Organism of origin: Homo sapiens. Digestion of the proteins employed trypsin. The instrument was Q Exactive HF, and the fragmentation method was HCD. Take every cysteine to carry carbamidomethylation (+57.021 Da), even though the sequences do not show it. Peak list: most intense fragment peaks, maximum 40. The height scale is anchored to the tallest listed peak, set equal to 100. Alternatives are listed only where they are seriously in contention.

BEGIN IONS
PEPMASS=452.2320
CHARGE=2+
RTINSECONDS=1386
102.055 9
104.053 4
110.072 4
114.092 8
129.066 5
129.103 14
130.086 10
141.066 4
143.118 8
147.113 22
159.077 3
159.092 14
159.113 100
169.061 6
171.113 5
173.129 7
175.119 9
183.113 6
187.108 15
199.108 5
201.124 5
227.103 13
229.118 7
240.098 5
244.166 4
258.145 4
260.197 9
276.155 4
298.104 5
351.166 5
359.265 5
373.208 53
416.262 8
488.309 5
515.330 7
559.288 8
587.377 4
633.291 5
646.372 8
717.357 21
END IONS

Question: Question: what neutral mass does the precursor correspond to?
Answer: (m/z − 1.00728) × 2 = 902.449 Da.

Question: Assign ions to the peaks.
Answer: 147.11 is y1; 276.16 is y2; 373.21 is y3; 559.29 is y4; 717.36 is y6; 187.11 is b2; 129.10 is y1-H2O; 130.09 is y1-NH3; 258.15 is y2-H2O; 159.11 is a2; 141.07 is SA-H2O internal; 159.08 is SA internal; 199.11 is PE-CO internal; 227.10 is PE internal; 102.06 is imm E; 159.09 is imm W

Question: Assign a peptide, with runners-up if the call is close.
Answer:
#1 SVSAWPEK	99%

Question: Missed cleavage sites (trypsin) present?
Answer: No site was missed.